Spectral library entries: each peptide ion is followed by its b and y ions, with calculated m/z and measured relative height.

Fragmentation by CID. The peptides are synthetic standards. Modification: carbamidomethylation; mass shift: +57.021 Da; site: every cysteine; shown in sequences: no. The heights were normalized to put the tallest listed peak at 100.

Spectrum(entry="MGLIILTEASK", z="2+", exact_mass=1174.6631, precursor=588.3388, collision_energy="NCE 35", productMz=np.array([189.07,234.14,268.14,302.15,305.18,381.22,415.24,434.22,437.77,494.31,522.82,528.32,535.27,641.41,648.36,742.45,761.44,871.50,874.52,942.53,987.61,1029.56,1044.63]), relInt=np.array([5,2,1,34,3,1,29,12,1,3,1,28,27,16,52,7,100,3,34,3,5,2,8]), label=["b2","y2","y5++","b3","y3","y7++","b4","y4","y8++","y9++","y10++","b5","y5","b6","y6","b7","y7","b8","y8","b9","y9","b10","y10"])

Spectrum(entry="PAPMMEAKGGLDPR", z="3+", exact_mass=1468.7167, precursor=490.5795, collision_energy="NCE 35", productMz=np.array([169.10,175.12,194.10,266.15,272.17,279.16,307.67,371.71,387.20,397.19,407.23,428.71,457.22,471.75,500.28,528.23,537.27,542.27,557.30,599.78,602.79,614.33,648.31,651.32,657.27,686.84,728.31,742.42,813.46,856.41,913.43,942.50,970.45,1073.54,1083.53]), relInt=np.array([2,2,1,1,58,1,1,1,1,1,1,1,1,3,1,1,1,2,1,100,1,1,1,15,2,1,1,1,1,1,1,1,1,1,1]), label=["b2","y1","y3++","b3","y2","y5++","y6++","y7++","y3","b4","y8++","b8++","b9++","y9++","y4","b5","y10++","b11++","y5","b12++","y11++","y6","b13++","y12++","b6","y13++","b7","y7","y8","b8","b9","y9","b10","y10","b11"])

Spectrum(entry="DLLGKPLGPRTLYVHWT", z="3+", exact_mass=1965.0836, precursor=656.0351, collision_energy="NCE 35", productMz=np.array([222.11,229.12,264.16,306.14,342.20,353.17,369.23,399.22,443.20,446.27,460.24,524.32,527.32,538.29,542.27,574.84,586.81,624.37,631.39,671.87,705.34,712.92,720.39,737.46,762.45,784.44,794.48,812.95,818.42,830.98,869.49,891.53,919.47,924.02,1047.63,1075.57,1148.68,1172.62,1229.64,1261.76,1342.73,1424.83,1439.78,1523.89]), relInt=np.array([1,9,1,13,5,1,1,3,7,1,1,2,2,1,5,9,2,2,2,1,3,6,30,1,62,9,1,71,6,100,32,1,1,5,1,1,1,1,1,1,1,1,1,1]), label=["y3++","b2","b5++","y2","b3","y5++","b7++","b4","y3","b9++","y7++","b10++","b5","y8++","y4","b11++","y9++","b6","b12++","y11++","y5","b13++","y12++","b7","b14++","y13++","b8","y14++","y6","b15++","y15++","b9","y7","b16++","b10","y8","b11","y9","y10","b12","y11","b13","y12","b14"])

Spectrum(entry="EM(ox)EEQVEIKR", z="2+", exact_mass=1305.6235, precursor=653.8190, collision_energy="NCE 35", productMz=np.array([277.09,303.21,322.71,386.74,406.13,416.30,451.26,515.78,535.17,545.34,566.76,589.30,663.23,762.30,772.47,891.34,901.51,1004.42,1030.55,1132.52]), relInt=np.array([10,34,1,12,7,64,17,22,6,100,1,42,3,10,60,12,38,13,51,3]), label=["b2","y2","y5++","y6++","b3","y3","y7++","y8++","b4","y4","b9++","y9++","b5","b6","y6","b7","y7","b8","y8","b9"])

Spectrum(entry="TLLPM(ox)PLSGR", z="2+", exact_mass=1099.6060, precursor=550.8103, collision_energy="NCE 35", productMz=np.array([175.12,215.14,232.14,265.16,319.17,328.22,338.68,387.20,425.28,432.26,443.74,500.29,529.31,572.31,669.36,676.34,773.40,782.45,869.48,886.48,926.50]), relInt=np.array([1,21,1,1,2,18,1,100,1,1,58,1,13,2,1,1,68,1,1,9,1]), label=["y1","b2","y2","y5++","y3","b3","y6++","y7++","b4","y4","y8++","y9++","y5","b5","b6","y6","y7","b7","b8","y8","b9"])

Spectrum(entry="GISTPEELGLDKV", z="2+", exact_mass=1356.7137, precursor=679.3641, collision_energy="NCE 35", productMz=np.array([246.18,258.14,322.70,359.19,361.21,387.22,456.25,474.29,500.27,531.31,550.80,585.29,594.31,620.82,644.40,714.33,773.44,827.41,884.44,902.48,997.52,999.54,1100.58,1112.55,1187.62,1240.64]), relInt=np.array([5,4,1,5,11,1,1,4,39,20,10,9,41,8,11,5,6,10,4,2,12,100,17,16,31,1]), label=["y2","b3","y6++","b4","y3","y7++","b5","y4","y9++","y5","y10++","b6","y11++","b12++","y6","b7","y7","b8","b9","y8","b10","y9","y10","b11","y11","b12"])

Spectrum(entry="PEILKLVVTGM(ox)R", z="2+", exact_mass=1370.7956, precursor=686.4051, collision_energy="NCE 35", productMz=np.array([227.10,322.15,340.19,347.73,379.18,396.23,397.26,453.27,460.27,480.22,497.32,516.82,573.36,579.29,581.37,599.35,678.36,694.45,791.44,793.52,892.59,919.54,993.63,1032.62,1050.66,1145.71,1197.69,1274.75]), relInt=np.array([11,1,20,1,9,2,1,21,4,17,2,6,36,27,23,6,100,10,48,17,16,31,11,12,2,3,6,1]), label=["b2","y2","b3","b6++","y3","y7++","b7++","b4","y8++","y4","b9++","y9++","y10++","y5","b5","b11++","y6","b6","y7","b7","b8","y8","b9","y9","b10","y10","b11","y11"])

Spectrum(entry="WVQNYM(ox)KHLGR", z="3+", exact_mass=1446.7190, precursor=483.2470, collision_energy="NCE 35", productMz=np.array([173.12,175.12,232.14,241.65,286.15,305.69,345.22,379.21,414.21,460.74,482.28,517.76,528.26,552.26,581.79,608.80,610.38,631.33,637.31,691.32,757.41,838.36,920.48,966.45,1034.52]), relInt=np.array([1,3,7,31,19,1,12,3,6,9,1,17,2,2,100,4,4,60,30,2,1,1,1,1,1]), label=["y3++","y1","y2","y4++","b2","y5++","y3","y6++","b3","y7++","y4","y8++","b4","b8++","y9++","b9++","y5","y10++","b10++","b5","y6","b6","y7","b7","y8"])

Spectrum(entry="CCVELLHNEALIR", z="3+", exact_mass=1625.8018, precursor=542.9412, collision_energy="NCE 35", productMz=np.array([175.12,201.15,236.67,288.20,301.19,321.07,358.21,401.29,420.14,426.74,456.71,472.32,483.28,513.73,549.18,578.25,601.37,604.34,613.77,653.88,662.26,670.31,715.41,733.89,775.35,852.47,912.41,965.55,1026.45,1078.64,1155.49,1207.68,1226.53,1339.61]), relInt=np.array([3,2,1,5,2,16,3,19,13,64,12,15,30,13,4,8,14,43,8,100,7,3,43,26,7,11,1,2,1,1,1,1,1,1]), label=["y1","y3++","y4++","y2","y5++","b2","y6++","y3","b3","y7++","b7++","y4","y8++","b8++","b4","b9++","y5","y10++","b10++","y11++","b5","b11++","y6","y12++","b6","y7","b7","y8","b8","y9","b9","y10","b10","b11"])

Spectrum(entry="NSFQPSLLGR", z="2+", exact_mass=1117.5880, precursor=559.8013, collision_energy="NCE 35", productMz=np.array([175.12,202.08,232.14,273.17,345.22,349.15,385.73,458.31,459.26,477.21,502.78,545.34,574.26,642.39,661.29,770.45,774.38,887.46,917.52,944.48,1004.55]), relInt=np.array([1,5,4,1,5,27,2,1,16,27,3,2,1,100,1,28,2,2,12,1,1]), label=["y1","b2","y2","y5++","y3","b3","y7++","y4","y8++","b4","y9++","y5","b5","y6","b6","y7","b7","b8","y8","b9","y9"])

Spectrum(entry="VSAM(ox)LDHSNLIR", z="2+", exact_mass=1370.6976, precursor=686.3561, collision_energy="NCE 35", productMz=np.array([258.14,288.20,370.21,401.29,405.18,427.73,429.19,484.27,486.22,515.33,518.26,542.76,557.79,593.31,599.30,602.36,633.29,636.82,739.42,770.35,854.45,857.38,967.53,971.43,1084.51,1114.57,1185.60,1197.59,1272.64]), relInt=np.array([4,10,4,21,11,5,2,11,3,19,6,5,36,100,3,55,25,68,91,27,88,13,54,10,13,7,5,32,1]), label=["b3","y2","y6++","y3","b4","y7++","b8++","y8++","b9++","y4","b5","b10++","y9++","y10++","b11++","y5","b6","y11++","y6","b7","y7","b8","y8","b9","b10","y9","y10","b11","y11"])

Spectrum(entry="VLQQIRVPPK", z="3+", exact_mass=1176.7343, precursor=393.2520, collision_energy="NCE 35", productMz=np.array([147.11,171.11,213.16,244.17,298.70,341.22,355.24,369.73,419.27,440.29,467.80,469.28,483.30,516.32,539.84,582.36,596.39,709.47,738.46,837.53,934.58]), relInt=np.array([3,2,20,1,1,3,3,3,12,1,2,2,100,3,45,1,1,1,1,1,1]), label=["y1","y3++","b2","y2","y5++","y3","y6++","b6++","y7++","y4","b8++","b4","y8++","b9++","y9++","b5","y5","y6","b6","y7","b8"])